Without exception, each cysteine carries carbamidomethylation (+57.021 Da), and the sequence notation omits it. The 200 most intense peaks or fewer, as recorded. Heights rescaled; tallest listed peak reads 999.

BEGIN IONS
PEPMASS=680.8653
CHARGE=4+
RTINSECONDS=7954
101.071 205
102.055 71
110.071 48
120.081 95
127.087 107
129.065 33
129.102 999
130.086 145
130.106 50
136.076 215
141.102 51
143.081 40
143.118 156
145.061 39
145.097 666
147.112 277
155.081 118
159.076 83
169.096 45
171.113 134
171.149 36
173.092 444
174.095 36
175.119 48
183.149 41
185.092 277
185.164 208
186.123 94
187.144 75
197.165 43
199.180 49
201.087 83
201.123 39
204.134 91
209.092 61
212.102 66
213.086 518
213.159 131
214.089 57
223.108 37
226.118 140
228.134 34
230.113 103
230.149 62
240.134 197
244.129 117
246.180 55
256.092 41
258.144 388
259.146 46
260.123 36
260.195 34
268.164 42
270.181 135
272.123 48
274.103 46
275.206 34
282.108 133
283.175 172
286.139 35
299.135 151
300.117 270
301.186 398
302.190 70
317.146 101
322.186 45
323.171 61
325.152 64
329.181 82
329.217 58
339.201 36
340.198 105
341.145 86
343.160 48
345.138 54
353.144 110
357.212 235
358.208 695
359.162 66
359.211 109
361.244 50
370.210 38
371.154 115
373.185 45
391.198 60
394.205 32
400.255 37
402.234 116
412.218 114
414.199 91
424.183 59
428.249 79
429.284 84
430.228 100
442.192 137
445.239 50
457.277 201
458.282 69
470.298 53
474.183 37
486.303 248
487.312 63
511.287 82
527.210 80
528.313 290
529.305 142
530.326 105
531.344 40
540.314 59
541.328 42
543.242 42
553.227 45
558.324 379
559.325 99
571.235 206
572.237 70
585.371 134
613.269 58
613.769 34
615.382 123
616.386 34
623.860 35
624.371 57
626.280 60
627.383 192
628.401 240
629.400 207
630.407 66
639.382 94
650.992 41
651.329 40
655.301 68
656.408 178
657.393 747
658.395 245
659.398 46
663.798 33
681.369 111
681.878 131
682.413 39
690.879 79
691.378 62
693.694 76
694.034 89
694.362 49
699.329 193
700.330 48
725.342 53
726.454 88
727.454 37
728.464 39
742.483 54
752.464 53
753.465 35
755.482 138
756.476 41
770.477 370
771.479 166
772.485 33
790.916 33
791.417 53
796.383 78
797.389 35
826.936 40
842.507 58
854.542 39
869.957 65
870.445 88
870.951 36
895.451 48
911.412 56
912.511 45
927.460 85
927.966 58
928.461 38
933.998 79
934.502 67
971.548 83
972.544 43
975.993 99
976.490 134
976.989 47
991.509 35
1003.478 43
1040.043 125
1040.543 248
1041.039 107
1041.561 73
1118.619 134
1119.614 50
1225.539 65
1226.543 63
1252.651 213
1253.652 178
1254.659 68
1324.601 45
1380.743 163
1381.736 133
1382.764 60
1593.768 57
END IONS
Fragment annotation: y1-H2O 129.10 | b7 657.39 | y4 358.21 | b3 301.19 | internal-SGI 258.14 | b6 558.32 | b8 770.48 | y6 528.31 | y1 147.11 | internal-PDS 300.12 | b7 M+1 658.40 | internal-SGIV 357.21 | y13 1252.65 | a7 629.40 | internal-PDSAAE 571.24 | immonium Q 101.07 | y5 457.28 | internal-SGI-H2O 240.13 | y7 627.38 | y13 M+1 1253.65 | b3-H2O 283.18 | b8 M+1 771.48 | y14 1380.74 | y1-NH3 130.09 | internal-PDSAA 442.19 | internal-GIV 270.18 | y20(2+) M+1 976.49 | y14 M+1 1381.74 | internal-PDS-H2O 282.11 | internal-PDSA 371.15 | y4 M+1 359.21 | a6 530.33 | y4-H2O 340.20 | internal-SAA 230.11 | internal-TASG 317.15 | y20(2+) 975.99 | b6 M+1 559.33 | b7-H2O 639.38 | y2-H2O 186.12 | y2 204.13 | internal-QGEV 414.20 | y8 726.45 | internal-PDQ 341.15 | y19(2+) 927.46 | internal-AEK 329.18 | y6-NH3 511.29 | internal-PDQGE 527.21 | y14(2+) 690.88 | y9(2+) 428.25 | immonium E 102.06 | internal-PDSAAE M+1 572.24 | b3 M+1 302.19 | y5 M+1 458.28 | y13 M+2 1254.66 | a7 M+1 630.41 | internal-GPG 212.10 | y18(2+) 869.96 | y14(2+) M+1 691.38 | b2 230.15 | internal-PDQGEV 626.28 | b6-H2O 540.31 | y19(2+) M+1 927.97 | a8 742.48 | internal-DSAA 345.14 | b8-H2O 752.46 | y16(2+) M+1 791.42 | b5 445.24 | y1-H2O M+1 130.11 | internal-AAE 272.12 | y20(2+) M+2 976.99 | b7 M+2 659.40 | internal-DSA 274.10 | internal-SGI M+1 259.15 | y10 912.51 | internal-DSA-H2O 256.09 | y20(3+) 650.99 | y20(3+) M+1 651.33 | y19(2+) M+2 928.46 | b4-H2O 370.21 | y8 M+1 727.45 | internal-TAS 260.12 | b8-H2O M+1 753.47 | internal-GEV 286.14 | internal-AVG 228.13 | b8 M+2 772.49 | y16(2+) 790.92
Ranking:
1. KTASGIVIPDSAAEKPDQGEVVAVGPGK: secure
Mods: none
Error: -2.6 ppm
Bond coverage: 20 of 27
Residues the ladder does not order: K1-T2, S4-G5, S11-A12, A13-E14, P16-Q18, G25-P26

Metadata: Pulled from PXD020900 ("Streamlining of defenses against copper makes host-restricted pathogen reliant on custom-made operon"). Taxonomy: Bordetella bronchiseptica. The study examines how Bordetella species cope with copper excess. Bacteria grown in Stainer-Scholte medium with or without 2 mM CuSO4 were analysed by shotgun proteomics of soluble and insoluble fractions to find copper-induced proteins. Recorded for this sample: material: cells; medium: Stainer-Scholte medium. Proteolysis was carried out with trypsin. Instrument of acquisition: Q Exactive.